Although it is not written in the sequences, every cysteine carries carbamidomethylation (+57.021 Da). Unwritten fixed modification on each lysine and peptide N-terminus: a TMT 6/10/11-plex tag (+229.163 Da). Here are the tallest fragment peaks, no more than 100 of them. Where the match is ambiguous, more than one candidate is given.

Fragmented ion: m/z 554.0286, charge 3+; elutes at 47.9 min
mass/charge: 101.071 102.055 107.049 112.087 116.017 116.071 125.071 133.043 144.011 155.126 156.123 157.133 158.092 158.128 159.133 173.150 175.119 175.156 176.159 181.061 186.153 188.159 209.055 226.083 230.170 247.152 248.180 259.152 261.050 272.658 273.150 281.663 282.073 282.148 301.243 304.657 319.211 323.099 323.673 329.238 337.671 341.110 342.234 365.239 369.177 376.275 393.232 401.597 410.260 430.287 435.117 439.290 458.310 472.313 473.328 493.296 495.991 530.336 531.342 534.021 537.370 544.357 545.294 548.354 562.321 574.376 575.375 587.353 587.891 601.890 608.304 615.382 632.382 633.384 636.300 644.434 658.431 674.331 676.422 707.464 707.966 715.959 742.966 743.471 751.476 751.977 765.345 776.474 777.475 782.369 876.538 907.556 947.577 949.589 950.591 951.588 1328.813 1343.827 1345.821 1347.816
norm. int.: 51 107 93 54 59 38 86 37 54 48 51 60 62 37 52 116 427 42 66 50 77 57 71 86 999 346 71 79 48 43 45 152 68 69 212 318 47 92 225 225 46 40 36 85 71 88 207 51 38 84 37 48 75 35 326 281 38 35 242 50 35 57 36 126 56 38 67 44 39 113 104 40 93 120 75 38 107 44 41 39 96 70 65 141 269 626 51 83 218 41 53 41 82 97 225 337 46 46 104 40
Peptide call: KKEELVAR 0.90
Formula: C66[13C]12H137N16[15N]3O19; Calculated monoisotopic mass: 1659.0652 Da; Precursor mass error: -0.7 ppm; Explained intensity: 21%; Backbone bonds with an ion: 5 of 7
Interpreted peaks: 230.170 (cleaved tag); 175.119 (y1); 548.354 (parent-NH3+++); 601.890 (b4++); 658.431 (b5++); 102.055 (immonium E); 707.966 (b6++); 458.310 (y4); 158.092 (y1-NH3); 112.087 (immonium R-NH3); 587.353 (y5); 537.370 (b3++)

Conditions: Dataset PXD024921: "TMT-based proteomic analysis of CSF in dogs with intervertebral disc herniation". Source species: Canis lupus familiaris. CSF proteins (35 µg) reduced, alkylated, acetone-precipitated, trypsin-digested, TMT 10-plex labelled with pooled internal standard (131); nano-LC on 50 cm PepMap C18, 120 min gradient, Q Exactive Plus positive DDA Top8. Conditions of this sample: material: cerebrospinal fluid; multiplexed groups: intervertebral disc herniation and healthy control, with pooled internal standard. Proteolytic enzyme: trypsin. The mass spectrometer was Q Exactive Plus.